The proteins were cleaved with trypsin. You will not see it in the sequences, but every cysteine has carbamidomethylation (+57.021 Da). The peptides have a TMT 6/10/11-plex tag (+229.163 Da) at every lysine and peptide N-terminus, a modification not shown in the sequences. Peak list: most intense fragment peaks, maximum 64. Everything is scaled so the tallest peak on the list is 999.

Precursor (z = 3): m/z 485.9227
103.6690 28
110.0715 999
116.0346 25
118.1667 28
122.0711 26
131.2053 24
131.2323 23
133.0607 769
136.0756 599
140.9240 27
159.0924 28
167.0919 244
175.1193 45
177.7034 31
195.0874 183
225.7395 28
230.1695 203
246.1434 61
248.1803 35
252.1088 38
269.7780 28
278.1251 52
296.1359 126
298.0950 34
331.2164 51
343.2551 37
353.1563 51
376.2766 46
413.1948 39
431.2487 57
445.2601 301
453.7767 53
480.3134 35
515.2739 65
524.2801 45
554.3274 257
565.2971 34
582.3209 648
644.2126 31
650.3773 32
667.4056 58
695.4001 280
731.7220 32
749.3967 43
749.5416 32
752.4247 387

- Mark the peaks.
  133.0607 y1 +N, 246.1434 y2 +L, 331.2164 b1 +T, 445.2601 b2 +N, 582.3209 b3 +H, 695.4001 b4 +I, 752.4247 b5 +G, 524.2801 b8++ +HTG, 116.0346 y1-NH3, 565.2971 b3-NH3, 515.2739 b8-H2O++, 554.3274 a3, 667.4056 a4, 167.0919 int GH-CO, 195.0874 int GH, 252.1088 int NH, 278.1251 int GHT-H2O, 296.1359 int GHT, 353.1563 int GHTG, 110.0715 immonium H, 136.0756 immonium Y, 230.1695 whole tag

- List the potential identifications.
  - TNHIGHTGYLN: 99%

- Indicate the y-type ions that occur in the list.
  y1 and y2.

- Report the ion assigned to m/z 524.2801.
  m/z: 524.2801 | Ion: b8++ | Description: the first 8 residues (TNHIGHTG), charge 2+

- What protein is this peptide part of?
  Small ribosomal subunit protein RACK1 (RACK1, P63244), residues 186 to 196.